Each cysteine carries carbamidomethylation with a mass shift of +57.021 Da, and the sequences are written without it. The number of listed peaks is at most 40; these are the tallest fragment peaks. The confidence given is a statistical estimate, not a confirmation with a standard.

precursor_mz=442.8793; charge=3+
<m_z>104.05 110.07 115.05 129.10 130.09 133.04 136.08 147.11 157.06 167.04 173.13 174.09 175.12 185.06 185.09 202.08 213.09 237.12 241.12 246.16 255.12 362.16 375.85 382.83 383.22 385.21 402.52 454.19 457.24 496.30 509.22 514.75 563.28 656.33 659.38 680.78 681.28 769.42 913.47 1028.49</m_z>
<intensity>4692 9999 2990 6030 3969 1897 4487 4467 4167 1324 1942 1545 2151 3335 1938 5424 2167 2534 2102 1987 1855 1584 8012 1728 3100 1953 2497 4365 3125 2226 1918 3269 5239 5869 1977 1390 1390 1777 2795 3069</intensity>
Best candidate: SNPDGSICLHAR (confidence 0.99)
Modifications: only the fixed ones; Chemical formula: C53H87N19O19S; Calculated mass: 1325.6146 Da; Bond coverage: 9 of 11; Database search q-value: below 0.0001; Observed mass: 1325.616 Da; Order not fixed by the main ion series: S1-N2, G5-S6
Interpreted peaks: 110.07 (H immonium) | 133.04 (C(cam) immonium) | 174.09 (a2) | 175.12 (y1) | 185.06 (b2-17) | 185.09 (int PD-28) | 202.08 (b2) | 213.09 (int PD) | 246.16 (y2) | 375.85 (y10^3) | 383.22 (y3) | 385.21 (y6^2) | 457.24 (y8^2) | 496.30 (y4) | 514.75 (y9^2) | 563.28 (y10^2) | 656.33 (y5) | 769.42 (y6) | 913.47 (y8) | 1028.49 (y9)

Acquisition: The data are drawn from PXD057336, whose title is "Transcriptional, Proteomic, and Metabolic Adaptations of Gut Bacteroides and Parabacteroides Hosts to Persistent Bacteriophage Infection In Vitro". The peptides result from digestion with trypsin. Fragmentation: HCD; instrument: Orbitrap Exploris 480.